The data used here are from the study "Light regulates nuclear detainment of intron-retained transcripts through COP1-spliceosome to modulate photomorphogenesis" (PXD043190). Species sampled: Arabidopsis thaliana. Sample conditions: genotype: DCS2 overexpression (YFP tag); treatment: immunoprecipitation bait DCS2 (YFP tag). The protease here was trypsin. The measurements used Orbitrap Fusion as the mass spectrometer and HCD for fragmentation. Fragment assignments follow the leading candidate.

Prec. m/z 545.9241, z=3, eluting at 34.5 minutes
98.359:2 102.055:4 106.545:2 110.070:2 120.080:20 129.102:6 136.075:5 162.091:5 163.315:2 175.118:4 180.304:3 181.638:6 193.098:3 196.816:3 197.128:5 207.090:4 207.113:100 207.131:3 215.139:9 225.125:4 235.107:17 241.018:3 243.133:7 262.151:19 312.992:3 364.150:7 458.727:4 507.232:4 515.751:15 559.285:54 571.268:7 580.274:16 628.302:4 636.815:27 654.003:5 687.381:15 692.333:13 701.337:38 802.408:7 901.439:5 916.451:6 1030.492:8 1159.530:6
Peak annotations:
mz,ion
175.118,y1+ +R
262.151,y2+ +S
559.285,y5+ +PAE
687.381,y6+ +K
802.408,y7+ +D
916.451,y8+ +N
458.727,y8++
1030.492,y9+ +N
515.751,y9++
1159.530,y10+ +E
580.274,y10++
636.815,y11++ +L
701.337,y12++ +E
235.107,b2+ +SF
364.150,b3+ +E
507.232,y9-NH3++
571.268,y10-H2O++
628.302,y11-NH3++
692.333,y12-H2O++
207.113,a2+
215.139,internal EL-CO
225.125,internal EL-H2O
243.133,internal EL
102.055,imm(E)
120.080,imm(F)
Likeliest peptide: SFELENNDKPAESR
How sure: 0.99
Theoretical neutral mass: 1634.7536 Da
Intensity explained: 86%
Residues the ladder does not order: S1-F2, P10-E12